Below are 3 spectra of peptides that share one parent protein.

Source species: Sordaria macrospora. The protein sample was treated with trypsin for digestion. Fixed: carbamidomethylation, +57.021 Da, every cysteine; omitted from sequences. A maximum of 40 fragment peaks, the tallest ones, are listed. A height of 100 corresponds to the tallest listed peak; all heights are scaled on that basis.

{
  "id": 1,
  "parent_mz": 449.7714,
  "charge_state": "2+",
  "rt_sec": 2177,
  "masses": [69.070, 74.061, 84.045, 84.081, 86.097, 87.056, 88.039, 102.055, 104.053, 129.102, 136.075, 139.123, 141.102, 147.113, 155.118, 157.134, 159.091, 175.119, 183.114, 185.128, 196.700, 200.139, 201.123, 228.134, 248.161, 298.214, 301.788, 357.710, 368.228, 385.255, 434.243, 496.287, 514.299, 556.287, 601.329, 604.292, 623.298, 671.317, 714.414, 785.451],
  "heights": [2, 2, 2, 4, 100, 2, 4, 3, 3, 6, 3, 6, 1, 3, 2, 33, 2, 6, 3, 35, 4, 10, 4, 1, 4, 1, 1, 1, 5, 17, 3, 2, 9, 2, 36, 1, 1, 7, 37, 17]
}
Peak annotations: 84.045 -> Imm-E-H2O, 86.097 -> Imm-L/I, 102.055 -> Imm-E, 157.134 -> a2, 175.119 -> y1, 183.114 -> internal-LS-H2O, 185.128 -> b2, 201.123 -> internal-LS, 298.214 -> b3, 357.710 -> y6²⁺, 368.228 -> y3-NH3, 385.255 -> y3, 496.287 -> y4-H2O, 514.299 -> y4, 601.329 -> y5, 714.414 -> y6, 785.451 -> y7
Proposed sequence: IALSEPLR
Reliability: almost certain

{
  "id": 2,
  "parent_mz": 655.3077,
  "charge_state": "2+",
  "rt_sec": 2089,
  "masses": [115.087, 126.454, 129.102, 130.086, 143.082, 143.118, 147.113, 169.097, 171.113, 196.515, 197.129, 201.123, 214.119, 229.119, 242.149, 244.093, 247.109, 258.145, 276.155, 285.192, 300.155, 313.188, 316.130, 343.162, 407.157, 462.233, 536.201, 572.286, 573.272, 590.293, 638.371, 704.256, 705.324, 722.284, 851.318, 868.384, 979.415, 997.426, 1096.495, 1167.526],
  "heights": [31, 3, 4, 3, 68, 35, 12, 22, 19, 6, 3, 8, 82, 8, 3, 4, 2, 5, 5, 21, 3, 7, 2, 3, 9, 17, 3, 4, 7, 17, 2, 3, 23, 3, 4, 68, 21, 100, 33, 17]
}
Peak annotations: 115.087 -> a2, 129.102 -> y1-H2O, 130.086 -> y1-NH3, 143.082 -> b2, 143.118 -> internal-AV-CO, 147.113 -> y1, 171.113 -> internal-AV, 201.123 -> internal-VE-CO, 214.119 -> b3, 229.119 -> internal-VE, 242.149 -> internal-AAV, 244.093 -> internal-DQ, 258.145 -> y2-H2O, 276.155 -> y2, 285.192 -> a4, 300.155 -> internal-AVE, 313.188 -> b4, 316.130 -> internal-WE, 407.157 -> internal-YDQ, 462.233 -> y3, 536.201 -> internal-EYDQ, 572.286 -> y4-H2O, 573.272 -> y4-NH3, 590.293 -> y4, 705.324 -> y5, 868.384 -> y6, 979.415 -> y7-H2O, 997.426 -> y7, 1096.495 -> y8, 1167.526 -> y9
Proposed sequence: AAAVEYDQWEK
Reliability: almost certain

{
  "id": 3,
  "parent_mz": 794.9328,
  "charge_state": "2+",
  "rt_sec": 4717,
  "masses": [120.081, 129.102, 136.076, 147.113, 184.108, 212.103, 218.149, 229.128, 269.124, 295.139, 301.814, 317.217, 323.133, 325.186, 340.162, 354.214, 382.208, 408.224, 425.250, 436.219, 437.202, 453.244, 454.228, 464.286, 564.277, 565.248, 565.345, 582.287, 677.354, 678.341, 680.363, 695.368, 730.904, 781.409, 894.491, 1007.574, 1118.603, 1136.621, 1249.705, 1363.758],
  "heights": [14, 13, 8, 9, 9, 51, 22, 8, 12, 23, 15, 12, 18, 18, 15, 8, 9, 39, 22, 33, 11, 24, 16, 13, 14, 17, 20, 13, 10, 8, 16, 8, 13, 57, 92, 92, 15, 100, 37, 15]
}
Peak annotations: 120.081 -> Imm-F, 129.102 -> y1-H2O, 147.113 -> y1, 184.108 -> internal-PN-CO, 212.103 -> internal-PN, 218.149 -> y2, 269.124 -> internal-GPN, 317.217 -> y3, 323.133 -> b4-NH3, 325.186 -> internal-PNL, 340.162 -> b4, 382.208 -> y7-H2O²⁺, 425.250 -> a5, 436.219 -> b5-NH3, 453.244 -> b5, 454.228 -> internal-PNLE, 464.286 -> y4, 564.277 -> b6-H2O, 582.287 -> b6, 677.354 -> b7-H2O, 678.341 -> b7-NH3, 680.363 -> y6, 695.368 -> b7, 730.904 -> y13²⁺, 781.409 -> y7, 894.491 -> y8, 1007.574 -> y9, 1118.603 -> y10-H2O, 1136.621 -> y10, 1249.705 -> y11, 1363.758 -> y12
Proposed sequence: AGPNLEILTDTFVAK
Reliability: almost certain

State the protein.
Glucose-methanol-choline oxidoreductase N-terminal domain-containing protein (SMACR_00180, A0A8S9A8V0).

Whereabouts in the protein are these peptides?
AAAVEYDQWEK (125-135), AGPNLEILTDTFVAK (233-247), IALSEPLR (513-520).

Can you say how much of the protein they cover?
5% of the protein: 34 of 623 residues.